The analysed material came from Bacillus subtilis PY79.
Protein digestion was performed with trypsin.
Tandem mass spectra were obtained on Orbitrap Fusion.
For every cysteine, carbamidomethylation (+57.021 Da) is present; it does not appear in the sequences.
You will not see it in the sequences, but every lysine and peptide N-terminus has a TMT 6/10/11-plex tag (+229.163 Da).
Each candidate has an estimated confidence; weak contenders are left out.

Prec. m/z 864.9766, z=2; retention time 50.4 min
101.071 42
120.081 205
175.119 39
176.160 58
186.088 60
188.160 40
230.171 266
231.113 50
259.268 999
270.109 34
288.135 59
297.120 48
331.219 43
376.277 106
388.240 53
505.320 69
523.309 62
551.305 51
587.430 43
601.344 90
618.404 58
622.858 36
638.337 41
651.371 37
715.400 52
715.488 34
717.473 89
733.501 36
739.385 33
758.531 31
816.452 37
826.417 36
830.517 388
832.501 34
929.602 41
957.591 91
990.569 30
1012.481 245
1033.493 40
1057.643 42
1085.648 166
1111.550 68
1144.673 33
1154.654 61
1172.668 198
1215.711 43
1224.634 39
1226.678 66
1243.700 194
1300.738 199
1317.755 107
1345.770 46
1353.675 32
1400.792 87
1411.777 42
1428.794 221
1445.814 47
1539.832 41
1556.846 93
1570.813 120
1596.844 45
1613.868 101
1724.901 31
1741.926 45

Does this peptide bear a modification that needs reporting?
No reportable modification.

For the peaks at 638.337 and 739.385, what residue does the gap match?
The gap amounts to 101.048; the matching residue is threonine (T) at residue mass 101.048.

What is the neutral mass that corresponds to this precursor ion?
A neutral mass of 1727.939 Da follows from (m/z − 1.00728) × 2.

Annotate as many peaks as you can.
y1+ at 376.28, y2+ at 505.32, y3+ at 618.40, y4+ at 717.47, y5+ at 832.50, y7+ at 990.57, b1+ at 331.22, b2+ at 388.24, b3+ at 551.31, b4+ at 638.34, b5+ at 739.39, b6+ at 826.42, b8+ at 1012.48, b9+ at 1111.55, b10+ at 1224.63, b11+ at 1353.68, a3+ at 523.31, intact tag at 230.17

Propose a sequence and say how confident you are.
TGYSTSADVLEK
Match confidence: confident, 99%
Lower-ranked matches: -

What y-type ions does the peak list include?
y1, y2, y3, y4, y5 and y7.

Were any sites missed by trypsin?
Count: 0.

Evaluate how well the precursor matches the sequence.
The expected m/z is 864.9746, making the error +2.3 ppm.